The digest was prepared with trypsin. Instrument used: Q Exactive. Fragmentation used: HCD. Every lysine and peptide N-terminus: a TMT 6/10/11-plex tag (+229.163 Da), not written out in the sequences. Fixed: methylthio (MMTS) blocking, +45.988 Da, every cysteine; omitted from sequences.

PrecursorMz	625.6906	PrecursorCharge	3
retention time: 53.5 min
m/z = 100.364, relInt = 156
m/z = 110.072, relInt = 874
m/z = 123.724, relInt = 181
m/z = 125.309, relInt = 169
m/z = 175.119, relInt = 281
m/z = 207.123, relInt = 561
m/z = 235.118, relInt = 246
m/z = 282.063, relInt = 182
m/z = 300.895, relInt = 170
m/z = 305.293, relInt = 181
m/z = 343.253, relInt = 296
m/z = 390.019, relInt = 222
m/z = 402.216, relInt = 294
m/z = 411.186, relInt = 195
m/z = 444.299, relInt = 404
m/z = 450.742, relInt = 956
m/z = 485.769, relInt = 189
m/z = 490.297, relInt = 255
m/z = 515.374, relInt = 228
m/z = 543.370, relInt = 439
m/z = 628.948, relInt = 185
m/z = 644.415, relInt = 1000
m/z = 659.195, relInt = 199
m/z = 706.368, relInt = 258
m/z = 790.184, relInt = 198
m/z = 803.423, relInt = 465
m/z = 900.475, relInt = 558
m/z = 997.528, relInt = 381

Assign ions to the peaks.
{"y1 +R": 175.119, "y4 +TTL": 490.297, "y6 +TD": 706.368, "y7 +P": 803.423, "y7++": 402.216, "y8 +P": 900.475, "y8++": 450.742, "y9 +P": 997.528, "b1 +L": 343.253, "b2 +T": 444.299, "b3 +V": 543.370, "b4 +T": 644.415, "a3": 515.374, "int PH-CO": 207.123, "int PH": 235.118, "int PPTD": 411.186, "Imm-H": 110.072}

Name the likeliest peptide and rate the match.
LTVTPHPPPTDTTLR
ID confidence: almost certain
Other possibilities: -